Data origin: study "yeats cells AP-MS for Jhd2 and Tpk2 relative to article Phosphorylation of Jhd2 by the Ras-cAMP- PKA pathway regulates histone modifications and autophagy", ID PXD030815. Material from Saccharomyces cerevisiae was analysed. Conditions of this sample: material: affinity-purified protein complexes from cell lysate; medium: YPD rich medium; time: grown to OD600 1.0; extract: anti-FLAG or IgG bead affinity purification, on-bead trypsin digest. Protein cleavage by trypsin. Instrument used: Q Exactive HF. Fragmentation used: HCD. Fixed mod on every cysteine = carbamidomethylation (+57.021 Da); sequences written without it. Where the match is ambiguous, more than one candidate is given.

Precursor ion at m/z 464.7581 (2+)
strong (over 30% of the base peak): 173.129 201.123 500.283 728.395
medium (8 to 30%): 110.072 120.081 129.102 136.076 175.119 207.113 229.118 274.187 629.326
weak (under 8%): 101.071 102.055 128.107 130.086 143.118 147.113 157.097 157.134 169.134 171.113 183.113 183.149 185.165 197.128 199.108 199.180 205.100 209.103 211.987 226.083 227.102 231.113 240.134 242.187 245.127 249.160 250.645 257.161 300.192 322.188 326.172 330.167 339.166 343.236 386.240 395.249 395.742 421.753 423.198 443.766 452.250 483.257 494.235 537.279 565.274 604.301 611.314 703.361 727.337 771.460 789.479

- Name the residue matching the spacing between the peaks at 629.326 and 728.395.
  With a residue mass of 99.068, valine (V) matches the gap of 99.069.

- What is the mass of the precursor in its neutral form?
  927.502 Da = 2 × (m/z − 1.00728).

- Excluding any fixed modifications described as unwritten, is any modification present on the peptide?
  Negative.

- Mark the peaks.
  102.055 E immonium; 173.129 a2; 175.119 y1; 183.113 b2-H2O; 199.108 internal EP-CO; 201.123 b2; 227.102 internal EP; 229.118 internal VE; 250.645 y4++; 257.161 y2-NH3; 274.187 y2; 300.192 b3; 326.172 internal VEP; 483.257 y4-NH3; 500.283 y4; 611.314 y5-H2O; 629.326 y5; 728.395 y6

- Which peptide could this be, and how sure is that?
  SIVEPEVR
Est. probability: 98%

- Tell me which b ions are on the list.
  b2 and b3.

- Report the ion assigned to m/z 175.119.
  The identity of the m/z 175.119 peak is y1: the last residue (R), charge 1+.